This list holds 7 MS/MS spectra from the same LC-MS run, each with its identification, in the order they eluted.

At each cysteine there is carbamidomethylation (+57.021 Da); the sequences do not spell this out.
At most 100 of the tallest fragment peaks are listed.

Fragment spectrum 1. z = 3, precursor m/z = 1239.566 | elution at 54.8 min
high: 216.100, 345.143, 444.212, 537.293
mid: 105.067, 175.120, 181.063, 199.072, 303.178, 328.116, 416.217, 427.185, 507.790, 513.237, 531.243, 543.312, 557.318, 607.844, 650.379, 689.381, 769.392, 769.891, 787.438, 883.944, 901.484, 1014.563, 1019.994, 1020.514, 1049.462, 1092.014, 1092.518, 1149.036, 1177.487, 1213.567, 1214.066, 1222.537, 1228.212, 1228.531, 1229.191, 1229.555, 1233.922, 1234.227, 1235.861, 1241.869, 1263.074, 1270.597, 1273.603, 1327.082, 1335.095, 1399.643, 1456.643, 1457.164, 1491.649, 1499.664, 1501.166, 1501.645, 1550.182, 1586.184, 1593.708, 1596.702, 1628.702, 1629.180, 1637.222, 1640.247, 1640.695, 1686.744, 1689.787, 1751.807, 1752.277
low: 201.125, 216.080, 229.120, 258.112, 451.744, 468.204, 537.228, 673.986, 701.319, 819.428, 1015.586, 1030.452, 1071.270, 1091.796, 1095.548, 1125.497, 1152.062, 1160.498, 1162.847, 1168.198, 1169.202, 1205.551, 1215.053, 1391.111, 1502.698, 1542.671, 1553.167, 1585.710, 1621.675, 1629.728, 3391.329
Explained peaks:
- y1+ +R, 175.120
- y2+ +Q, 303.178
- y4+ +PH, 537.293
- y5+ +I, 650.379
- y6+ +H, 787.438
- y7+ +N, 901.484
- y8+ +I, 1014.563
- y8++, 507.790
- y9++ +V, 557.318
- y10++ +T, 607.844
- y11++ +Y, 689.381
- y12++ +C, 769.392
- y17++, 1019.994
- y19++ +GS, 1092.014
- y20++ +N, 1149.036
- y21++ +E, 1213.567
- y22++ +N, 1270.597
- y23++ +E, 1335.095
- y26++ +SNQ, 1499.664
- y27++ +T, 1550.182
- y28++ +S, 1593.708
- y29++ +S, 1637.222
- y30++ +V, 1686.744
- b2+ +SQ, 216.100
- b3+ +E, 345.143
- b4+ +V, 444.212
- b5+ +S, 531.243
- b11+, 1177.487
- y29-NH3++, 1628.702
- b2-NH3+, 199.072
- b3-NH3+, 328.116
- b4-NH3+, 427.185
- b5-H2O+, 513.237
- b7-H2O+, 701.319
- b10-H2O+, 1030.452
- a4+, 416.217
- int(TV), 201.125
- int(EV), 229.120
- int(QE), 258.112
- y12++ M+1, 769.891
- y19++ M+1, 1092.518
- y21++ M+1, 1214.066
Ranking:
* SQEVSSTSNQENENGSGSEEVCYTVINHIPHQR - 0.99
Bond coverage: 23 of 32; Source protein: Germinal center-associated signaling and motility-like protein (GCSAML, Q5JQS6); Order not fixed by the main ion series: S1-Q2, S8-Q10, G15-S16, G17-V21, P30-H31

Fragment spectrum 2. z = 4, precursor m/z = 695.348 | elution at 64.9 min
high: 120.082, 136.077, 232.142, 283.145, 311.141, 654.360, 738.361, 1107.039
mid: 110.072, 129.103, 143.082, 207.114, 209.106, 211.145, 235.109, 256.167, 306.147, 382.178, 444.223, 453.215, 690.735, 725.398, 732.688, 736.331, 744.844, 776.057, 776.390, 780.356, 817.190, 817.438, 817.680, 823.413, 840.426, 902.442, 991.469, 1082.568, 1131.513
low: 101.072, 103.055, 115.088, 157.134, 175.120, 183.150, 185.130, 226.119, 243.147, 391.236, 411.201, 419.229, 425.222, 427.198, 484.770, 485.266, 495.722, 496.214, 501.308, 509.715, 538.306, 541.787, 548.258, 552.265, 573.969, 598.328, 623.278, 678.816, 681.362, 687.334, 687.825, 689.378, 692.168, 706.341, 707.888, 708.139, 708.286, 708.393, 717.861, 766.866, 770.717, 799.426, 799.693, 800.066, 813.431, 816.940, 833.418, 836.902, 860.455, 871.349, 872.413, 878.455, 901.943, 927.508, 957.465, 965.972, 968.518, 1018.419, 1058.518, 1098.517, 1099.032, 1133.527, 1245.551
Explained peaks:
- y1+ +R, 175.120
- y2+ +G, 232.142
- y4+ +PD, 444.223
- y6+ +PL, 654.360
- y7+ +A, 725.398
- y8+ +D, 840.426
- y9+ +K, 968.518
- y9++, 484.770
- y10+ +N, 1082.568
- y10++, 541.787
- y11++ +L, 598.328
- y14++ +CYF, 833.418
- y15++ +H, 901.943
- y16++ +Q, 965.972
- y18++ +GQ, 1058.518
- y19++ +P, 1107.039
- y19+++, 738.361
- y20+++ +L, 776.057
- y22+++ +AA, 823.413
- b2+ +FY, 311.141
- b3+ +A, 382.178
- b4+ +A, 453.215
- y4-NH3+, 427.198
- y16-NH3++, 957.465
- y19-NH3++, 1098.517
- a2+, 283.145
- a4+, 425.222
- int(AA-CO), 115.088
- int(AA), 143.082
- int(AL-CO), 157.134
- int(LP-CO), 183.150
- int(AL), 185.130
- int(YA-CO), 207.114
- int(LP), 211.145
- int(YA), 235.109
- int(NK), 243.147
- int(AAL), 256.167
- int(YAA), 306.147
- int(PGQQ), 411.201
- int(YAAL), 419.229
- int(PGQQH), 548.258
- Q immonium, 101.072
- H immonium, 110.072
- F immonium, 120.082
- Y immonium, 136.077
- y20+++ M+1, 776.390
- y15++ M+1, 902.442
Ranking:
* FYAALPGQQHCYFLNKDAPLPDGR - 0.99
Bond coverage: 17 of 23; Source protein: Mediator of RNA polymerase II transcription subunit 1 (MED1, Q15648); Order not fixed by the main ion series: F1-Y2, G7-Q8, C11-F13, P19-L20, P21-D22

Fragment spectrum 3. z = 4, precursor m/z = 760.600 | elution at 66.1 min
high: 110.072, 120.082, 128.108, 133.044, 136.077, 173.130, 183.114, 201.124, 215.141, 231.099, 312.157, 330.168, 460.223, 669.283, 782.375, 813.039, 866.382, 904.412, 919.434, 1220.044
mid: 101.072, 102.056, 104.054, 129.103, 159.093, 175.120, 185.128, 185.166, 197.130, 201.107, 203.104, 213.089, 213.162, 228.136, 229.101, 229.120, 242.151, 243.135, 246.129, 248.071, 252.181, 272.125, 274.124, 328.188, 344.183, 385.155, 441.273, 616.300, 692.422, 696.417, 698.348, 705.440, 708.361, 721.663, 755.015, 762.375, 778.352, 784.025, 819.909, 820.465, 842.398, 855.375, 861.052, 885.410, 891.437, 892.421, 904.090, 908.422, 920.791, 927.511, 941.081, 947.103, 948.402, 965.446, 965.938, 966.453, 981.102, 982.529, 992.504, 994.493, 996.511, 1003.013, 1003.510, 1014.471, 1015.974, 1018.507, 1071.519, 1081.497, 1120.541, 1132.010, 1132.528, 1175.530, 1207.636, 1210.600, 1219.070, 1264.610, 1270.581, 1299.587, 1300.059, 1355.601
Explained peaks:
- y6+, 669.283
- y7+ +L, 782.375
- y8+ +H, 919.434
- y8++, 460.223
- y9+ +V, 1018.507
- y12++ +TYL, 698.348
- y14++ +KD, 819.909
- y16++ +CM, 965.446
- y17++ +T, 1015.974
- y18++ +M, 1081.497
- y19++ +T, 1132.010
- y19+++, 755.015
- y20++ +S, 1175.530
- y20+++, 784.025
- y21++ +S, 1219.070
- y21+++, 813.039
- y22+++ +C, 866.382
- y23++ +L, 1355.601
- y23+++, 904.090
- y24+++ +E, 947.103
- b2+ +VT, 201.124
- b3+ +E, 330.168
- y1-H2O+, 129.103
- b2-H2O+, 183.114
- b3-H2O+, 312.157
- a2+, 173.130
- int(LV-CO), 185.166
- int(LT-H2O), 197.130
- int(TE-CO), 203.104
- int(TE-H2O), 213.089
- int(LV), 213.162
- int(LT), 215.141
- int(TE), 231.099
- int(EL), 243.135
- int(LC-CO), 246.129
- int(CS), 248.071
- int(LC), 274.124
- int(TEL), 344.183
- E immonium, 102.056
- M immonium, 104.054
- H immonium, 110.072
- C(cam) immonium, 133.044
- Y immonium, 136.077
Ranking:
* VTELCSSTMTCMKDTYLVHLTCSSSK - 0.99
Bond coverage: 15 of 25; Source protein: Rab proteins geranylgeranyltransferase component A 2 (CHML, P26374); Order not fixed by the main ion series: V1-T2, C11-M12, K13-D14, T15-L17, T21-K26

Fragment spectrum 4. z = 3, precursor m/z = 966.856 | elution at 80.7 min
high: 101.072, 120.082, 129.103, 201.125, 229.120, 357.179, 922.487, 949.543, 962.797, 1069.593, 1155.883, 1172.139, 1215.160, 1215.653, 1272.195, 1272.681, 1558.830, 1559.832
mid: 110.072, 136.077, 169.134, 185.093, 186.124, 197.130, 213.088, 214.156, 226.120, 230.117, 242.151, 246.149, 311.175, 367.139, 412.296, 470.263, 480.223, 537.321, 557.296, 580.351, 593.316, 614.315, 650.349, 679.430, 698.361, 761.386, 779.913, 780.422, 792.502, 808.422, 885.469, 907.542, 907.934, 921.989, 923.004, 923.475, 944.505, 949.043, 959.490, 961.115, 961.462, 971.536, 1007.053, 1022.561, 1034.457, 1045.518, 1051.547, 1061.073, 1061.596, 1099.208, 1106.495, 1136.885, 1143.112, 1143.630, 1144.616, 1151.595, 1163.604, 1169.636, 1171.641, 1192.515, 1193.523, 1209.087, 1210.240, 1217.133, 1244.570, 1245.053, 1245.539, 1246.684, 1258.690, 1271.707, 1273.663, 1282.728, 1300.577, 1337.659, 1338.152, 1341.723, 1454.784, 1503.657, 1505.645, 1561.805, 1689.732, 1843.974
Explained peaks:
- y6+, 650.349
- y8+ +GT, 808.422
- y12+, 1246.684
- y15+ +PSQ, 1558.830
- y15++, 779.913
- y18++ +GNL, 921.989
- y19++ +V, 971.536
- y21++ +PV, 1069.593
- y22++ +F, 1143.112
- y23++ +G, 1171.641
- y24++ +S, 1215.160
- y25++ +L, 1271.707
- b2+ +DL, 229.120
- b3+ +Q, 357.179
- b4+ +L, 470.263
- b5+ +S, 557.296
- b6+ +G, 614.315
- b7+ +F, 761.386
- y1-H2O+, 129.103
- y21-NH3++, 1061.073
- b23-H2O++, 1144.616
- a2+, 201.125
- int(PVVGNL), 580.351
- Q immonium, 101.072
- F immonium, 120.082
- Y immonium, 136.077
- y15++ M+1, 780.422
- y18++ M+1, 922.487
- y23++ M+1, 1172.139
- y24++ M+1, 1215.653
- y15+ M+1, 1559.832
Ranking:
* DLQLSGFPVVGNLPSQPVKNGTGPSVYK - 0.90
Bond coverage: 12 of 27; Source protein: Vasculin (GPBP1, Q86WP2); Order not fixed by the main ion series: D1-L2, P8-V9, G11-L13, P14-Q16, P17-N20, G21-T22, G23-K28

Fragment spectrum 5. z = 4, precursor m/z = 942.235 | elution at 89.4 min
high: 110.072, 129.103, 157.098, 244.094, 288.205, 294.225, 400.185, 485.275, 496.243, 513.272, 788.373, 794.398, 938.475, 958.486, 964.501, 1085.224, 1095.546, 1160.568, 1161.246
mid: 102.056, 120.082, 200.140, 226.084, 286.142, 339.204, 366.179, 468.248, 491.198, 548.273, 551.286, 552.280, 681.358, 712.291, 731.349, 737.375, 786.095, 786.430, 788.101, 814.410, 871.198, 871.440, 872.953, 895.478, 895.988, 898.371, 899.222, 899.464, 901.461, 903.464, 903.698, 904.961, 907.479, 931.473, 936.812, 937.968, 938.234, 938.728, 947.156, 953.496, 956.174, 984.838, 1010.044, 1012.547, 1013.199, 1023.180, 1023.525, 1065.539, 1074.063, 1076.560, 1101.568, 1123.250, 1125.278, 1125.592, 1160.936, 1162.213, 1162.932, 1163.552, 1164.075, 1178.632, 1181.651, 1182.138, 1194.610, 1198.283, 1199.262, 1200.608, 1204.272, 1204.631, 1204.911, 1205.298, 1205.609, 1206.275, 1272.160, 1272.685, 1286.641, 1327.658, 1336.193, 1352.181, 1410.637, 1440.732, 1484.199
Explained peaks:
- y2+ +LR, 288.205
- y6+, 731.349
- y6++, 366.179
- y7+ +G, 788.373
- y8+ +I, 901.461
- y9+ +G, 958.486
- y10+ +H, 1095.546
- y10++, 548.273
- y11+ +V, 1194.610
- y13+ +FV, 1440.732
- y16++ +HLV, 895.478
- y21++, 1178.632
- y21+++, 786.095
- y25+++, 947.156
- y26+++ +I, 984.838
- y27+++ +D, 1023.180
- y29+++ +SV, 1085.224
- y31+++ +NI, 1160.936
- b2+ +GV, 157.098
- b3+ +E, 286.142
- b4+ +N, 400.185
- b5+ +I, 513.272
- b8+ +SVD, 814.410
- b13+, 1410.637
- b17++, 931.473
- b23++, 1286.641
- b24++ +V, 1336.193
- b25+++ +H, 936.812
- b5-NH3+, 496.243
- b7-H2O+, 681.358
- b24-NH3++, 1327.658
- a2+, 129.103
- a5+, 485.275
- precursor-NH3++++, 937.968
- int(EN-H2O), 226.084
- int(EN), 244.094
- int(PLQ), 339.204
- int(EPLQ), 468.248
- E immonium, 102.056
- H immonium, 110.072
- F immonium, 120.082
- y21+++ M+1, 786.430
Ranking:
* GVENISVDIHCGEPLQIDHLVFVVHGIGPACDLR - 0.99
Bond coverage: 18 of 33; Source protein: Triacylglycerol hydrolase DDHD2 (DDHD2, O94830); Order not fixed by the main ion series: G1-V2, S6-V7, H10-E13, P14-I17, H19-V21, F22-V23, P29-D32, L33-R34

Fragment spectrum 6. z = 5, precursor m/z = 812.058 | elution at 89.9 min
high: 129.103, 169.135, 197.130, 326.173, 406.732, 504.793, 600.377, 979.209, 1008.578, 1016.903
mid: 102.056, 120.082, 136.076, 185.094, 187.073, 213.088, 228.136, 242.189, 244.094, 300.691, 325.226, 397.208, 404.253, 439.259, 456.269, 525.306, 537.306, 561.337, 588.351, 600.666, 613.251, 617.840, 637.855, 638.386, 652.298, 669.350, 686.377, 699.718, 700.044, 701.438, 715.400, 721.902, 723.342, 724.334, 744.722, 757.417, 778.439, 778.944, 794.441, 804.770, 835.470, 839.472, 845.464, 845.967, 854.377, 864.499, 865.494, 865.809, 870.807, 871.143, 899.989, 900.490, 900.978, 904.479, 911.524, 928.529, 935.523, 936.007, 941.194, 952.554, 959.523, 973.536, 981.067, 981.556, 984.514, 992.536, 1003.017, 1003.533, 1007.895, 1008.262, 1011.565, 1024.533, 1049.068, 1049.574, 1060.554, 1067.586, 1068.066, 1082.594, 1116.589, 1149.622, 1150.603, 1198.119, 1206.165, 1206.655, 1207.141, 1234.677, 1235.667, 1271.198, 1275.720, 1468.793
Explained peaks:
- y3+ +KEK, 404.253
- y5+ +PV, 600.377
- y5++, 300.691
- y6+ +D, 715.400
- y7++ +P, 406.732
- y8+ +V, 911.524
- y8++, 456.269
- y9+ +P, 1008.578
- y9++, 504.793
- y10++ +I, 561.337
- b2+ +KI, 242.189
- b6+, 686.377
- b7+ +A, 757.417
- b8+ +F, 904.479
- b11++ +LKE, 637.855
- b13++ +PA, 721.902
- b14++ +L, 778.439
- b15++ +N, 835.470
- b16++ +E, 899.989
- b17++ +A, 935.523
- b18++ +N, 992.536
- b19++ +L, 1049.068
- b19+++, 699.718
- b21++ +SN, 1149.622
- b22++ +L, 1206.165
- b24+++ +KA, 870.807
- b27+++ +PLD, 979.209
- b28+++ +I, 1016.903
- y1-H2O+, 129.103
- y7-H2O+, 794.441
- y17-NH3++, 928.529
- b6-NH3+, 669.350
- int(PV-CO), 169.135
- int(PD-CO), 185.094
- int(DA), 187.073
- int(PV), 197.130
- int(PD), 213.088
- int(LN), 228.136
- int(NE), 244.094
- int(PVK), 325.226
- int(PLD), 326.173
- int(APLD), 397.208
- int(PLDI), 439.259
- int(PDPVK), 537.306
- E immonium, 102.056
- F immonium, 120.082
- b14++ M+1, 778.944
- b24+++ M+1, 871.143
- b16++ M+1, 900.490
- b19++ M+1, 1049.574
Ranking:
* KISELDAFLKEPALNEANLSNLKAPLDIPVPDPVKEK - 0.99
Bond coverage: 22 of 36; Source protein: Proteasome activator complex subunit 1 (PSME1, Q06323); Order not fixed by the main ion series: K1-I2, S3-D6, L9-E11, P12-A13, S20-N21, K23-A24, P25-D27, P33-V34, K35-K37

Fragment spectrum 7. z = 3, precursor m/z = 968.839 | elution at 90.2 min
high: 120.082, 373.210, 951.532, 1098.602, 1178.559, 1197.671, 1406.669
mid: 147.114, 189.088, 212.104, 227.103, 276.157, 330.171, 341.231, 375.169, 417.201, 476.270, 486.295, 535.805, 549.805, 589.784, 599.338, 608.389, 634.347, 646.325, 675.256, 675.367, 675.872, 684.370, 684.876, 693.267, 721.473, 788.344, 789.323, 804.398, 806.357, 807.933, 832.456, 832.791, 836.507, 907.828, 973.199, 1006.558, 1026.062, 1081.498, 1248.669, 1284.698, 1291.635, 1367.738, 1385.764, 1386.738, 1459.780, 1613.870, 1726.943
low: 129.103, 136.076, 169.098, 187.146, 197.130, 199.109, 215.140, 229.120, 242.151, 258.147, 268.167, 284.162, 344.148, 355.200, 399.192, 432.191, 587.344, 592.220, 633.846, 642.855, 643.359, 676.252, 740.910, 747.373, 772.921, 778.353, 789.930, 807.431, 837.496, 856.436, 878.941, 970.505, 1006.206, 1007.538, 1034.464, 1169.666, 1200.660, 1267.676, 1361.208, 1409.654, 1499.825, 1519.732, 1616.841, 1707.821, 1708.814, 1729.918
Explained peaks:
- y1+ +K, 147.114
- y2+ +E, 276.157
- y3+ +P, 373.210
- y4+ +I, 486.295
- y5+ +T, 587.344
- y6+ +C, 747.373
- y7+ +G, 804.398
- y9+ +NY, 1081.498
- y10+ +P, 1178.559
- y10++, 589.784
- y11+ +L, 1291.635
- y11++, 646.325
- y12+ +D, 1406.669
- y15+ +STI, 1707.821
- b3+ +LAR, 341.231
- b6+ +PAV, 608.389
- b7+ +L, 721.473
- b8+ +D, 836.507
- b9+ +D, 951.532
- b9++, 476.270
- b10+ +F, 1098.602
- b10++, 549.805
- b11+ +V, 1197.671
- b11++, 599.338
- b12+ +S, 1284.698
- b12++, 642.855
- b13+ +T, 1385.764
- b15+ +ID, 1613.870
- b15++, 807.431
- b16+ +L, 1726.943
- y1-H2O+, 129.103
- y2-H2O+, 258.147
- y3-H2O+, 355.200
- b12-NH3+, 1267.676
- b12-H2O++, 633.846
- b12-NH3++, 634.347
- b13-H2O+, 1367.738
- b13-H2O++, 684.370
- b14-H2O++, 740.910
- int(PA), 169.098
- int(TI-CO), 187.146
- int(ST), 189.088
- int(TI-H2O), 197.130
- int(PE-CO), 199.109
- int(PN), 212.104
- int(TI), 215.140
- int(PE), 227.103
- int(LD), 229.120
- int(PAV), 268.167
- int(TID), 330.171
- int(LDD), 344.148
- int(PNY), 375.169
- int(STID), 417.201
- int(PNYG), 432.191
- int(PNYGC), 592.220
- int(PNYGCT), 693.267
- F immonium, 120.082
- Y immonium, 136.076
- b12++ M+1, 643.359
- b13-H2O++ M+1, 684.876
- b15++ M+1, 807.933
- y15+ M+1, 1708.814
Ranking:
* LARPAVLDDFVSTIDLPNYGCTIPEK - 0.99
Bond coverage: 20 of 25; Source protein: Hepatocyte growth factor (HGF, P14210); Order not fixed by the main ion series: L1-R3, P4-V6, N18-Y19

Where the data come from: Species: Homo sapiens. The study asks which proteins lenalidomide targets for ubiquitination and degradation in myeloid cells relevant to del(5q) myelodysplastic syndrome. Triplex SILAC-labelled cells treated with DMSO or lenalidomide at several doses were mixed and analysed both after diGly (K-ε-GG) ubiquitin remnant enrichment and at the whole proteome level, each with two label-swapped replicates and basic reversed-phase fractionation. Sample details: extract: whole proteome; method: triplex SILAC (light/medium/heavy), basic reversed-phase fractionation, Q Exactive; silac mix: light DMSO, medium lenalidomide 1 uM, heavy lenalidomide 10 uM; fraction: 22. Digestion protease: trypsin. Acquired with HCD fragmentation.